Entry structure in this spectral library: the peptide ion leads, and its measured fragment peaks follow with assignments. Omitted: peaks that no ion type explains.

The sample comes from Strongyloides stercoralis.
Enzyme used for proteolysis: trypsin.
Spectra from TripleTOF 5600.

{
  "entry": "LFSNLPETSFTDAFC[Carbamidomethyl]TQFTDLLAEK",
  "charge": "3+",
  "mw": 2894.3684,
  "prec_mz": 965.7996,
  "peaks": [[120.081,36,"imm. F"],[147.114,13,"y1"],[202.083,8,"SN internal"],[227.102,7,"PE internal"],[230.115,8,"TQ internal"],[233.163,20,"a2"],[258.145,10,"y2-H2O"],[261.162,17,"b2"],[262.086,8,"C[Carbamidomethyl]T internal"],[276.158,17,"y2"],[288.121,8,"TDA internal"],[315.169,19,"SNL internal"],[328.154,18,"PET internal"],[330.164,8,"y3-NH3"],[347.194,54,"y3"],[444.230,11,"b4-H2O"],[460.279,22,"y4"],[462.236,42,"b4"],[547.328,43,"a5"],[557.314,14,"b5-H2O"],[558.302,24,"b5-NH3"],[573.352,17,"y5"],[575.322,95,"b5"],[688.395,22,"y6"],[789.443,81,"y7"],[801.426,8,"b7"],[902.476,20,"b8"],[936.498,76,"y8"],[972.470,11,"b9-NH3"],[989.475,7,"b9"],[1047.545,20,"y9-NH3"],[1064.573,38,"y9"],[1118.544,8,"b10-H2O"],[1136.556,11,"b10"],[1161.026,17,"y20^2+"],[1165.615,100,"y10"],[1309.604,11,"y23-NH3^2+"],[1325.632,13,"y11"],[1352.659,13,"b12"],[1405.651,10,"b13-H2O"],[1423.652,21,"b13"],[1454.723,7,"y12-H2O"],[1472.695,27,"y12"],[1570.728,16,"b14"],[2303.076,16,"y20-H2O"]]
}
Assignment confidence: 99%

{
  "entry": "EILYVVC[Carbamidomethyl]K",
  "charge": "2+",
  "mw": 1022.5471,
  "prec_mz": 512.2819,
  "peaks": [[102.057,2,"a1"],[129.102,5,"y1-H2O"],[136.076,22,"imm. Y"],[147.111,4,"y1"],[215.139,63,"a2"],[225.122,9,"b2-H2O"],[227.175,2,"IL internal"],[235.146,6,"YV-CO internal"],[243.134,31,"b2"],[249.160,15,"LY-CO internal"],[260.107,7,"VC[Carbamidomethyl] internal"],[263.141,6,"YV internal"],[277.157,12,"LY internal"],[307.144,54,"y2"],[338.211,22,"b3-H2O"],[356.221,5,"b3"],[359.175,4,"VVC[Carbamidomethyl] internal"],[376.225,10,"LYV internal"],[406.214,61,"y3"],[475.290,2,"LYVV internal"],[501.268,23,"b4-H2O"],[505.281,100,"y4"],[600.336,6,"b5-H2O"],[651.313,1,"y5-NH3"],[668.347,98,"y5"],[699.403,2,"b6-H2O"],[781.429,99,"y6"],[894.509,4,"y7"]]
}
Assignment confidence: 99%

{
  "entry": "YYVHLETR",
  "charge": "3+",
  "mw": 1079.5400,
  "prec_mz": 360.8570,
  "peaks": [[110.070,17,"imm. H"],[136.074,74,"imm. Y"],[175.119,18,"y1"],[259.138,10,"y2-NH3"],[276.170,26,"y2"],[299.139,20,"a2"],[327.129,6,"b2"],[400.202,13,"YVH internal"],[405.207,25,"y3"],[459.242,25,"y7^2+"],[501.268,3,"y4-NH3"],[513.284,3,"YVHL internal"],[518.297,51,"y4"],[655.355,100,"y5"],[754.425,5,"y6"]]
}
Assignment confidence: 99%